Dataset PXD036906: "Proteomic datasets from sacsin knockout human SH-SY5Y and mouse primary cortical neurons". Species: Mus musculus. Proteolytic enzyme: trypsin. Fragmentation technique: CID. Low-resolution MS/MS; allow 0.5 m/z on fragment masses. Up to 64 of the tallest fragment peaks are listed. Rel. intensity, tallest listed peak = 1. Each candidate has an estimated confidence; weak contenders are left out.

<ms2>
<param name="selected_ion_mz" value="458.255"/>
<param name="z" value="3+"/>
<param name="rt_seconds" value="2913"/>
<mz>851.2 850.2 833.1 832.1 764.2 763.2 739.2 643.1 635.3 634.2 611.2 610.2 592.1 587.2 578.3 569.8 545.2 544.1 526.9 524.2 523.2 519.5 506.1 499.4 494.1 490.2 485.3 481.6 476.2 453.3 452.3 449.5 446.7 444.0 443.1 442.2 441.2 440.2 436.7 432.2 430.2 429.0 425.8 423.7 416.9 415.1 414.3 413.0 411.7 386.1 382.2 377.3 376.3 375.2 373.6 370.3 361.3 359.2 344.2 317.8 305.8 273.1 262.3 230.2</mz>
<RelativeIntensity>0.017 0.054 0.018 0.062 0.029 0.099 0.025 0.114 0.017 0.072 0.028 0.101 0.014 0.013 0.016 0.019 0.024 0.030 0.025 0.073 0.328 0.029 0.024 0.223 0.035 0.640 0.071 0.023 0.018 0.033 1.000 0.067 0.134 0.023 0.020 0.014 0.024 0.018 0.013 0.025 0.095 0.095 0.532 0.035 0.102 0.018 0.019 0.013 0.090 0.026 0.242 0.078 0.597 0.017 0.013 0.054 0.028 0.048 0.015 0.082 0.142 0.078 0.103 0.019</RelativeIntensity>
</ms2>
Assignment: [TMT6plex]-EFQESFK[TMT6plex] (confidence 99%)
PTMs: a TMT 6/10/11-plex tag on the N-terminus and a TMT 6/10/11-plex tag on K7
Formula: C58[13C]8H99N11[15N]2O18
Theoretical neutral mass: 1371.7440 Da
Intensity explained: 75%
From protein: Microtubule-actin cross-linking factor 1, isoforms 1/2/3/4 (Macf1, Q9QXZ0)
Position in protein: 4978-4984
Taxon: Mus musculus
Residues the ladder does not order: E1-F2
Explained peaks: [(376.3, "y(1)"), (523.2, "y(2)"), (262.3, "y(2)^2"), (610.2, "y(3)"), (305.8, "y(3)^2"), (739.2, "y(4)"), (370.3, "y(4)^2"), (506.1, "b(2)"), (634.2, "b(3)"), (317.8, "b(3)^2"), (763.2, "b(4)"), (382.2, "b(4)^2"), (425.8, "b(5)^2"), (499.4, "b(6)^2"), (416.9, "b(5)-H2O^2"), (490.2, "b(6)-H2O^2"), (452.3, "precursor-H2O^3"), (377.3, "y(1) 13C"), (524.2, "y(2) 13C"), (611.2, "y(3) 13C"), (635.3, "b(3) 13C"), (764.2, "b(4) 13C")]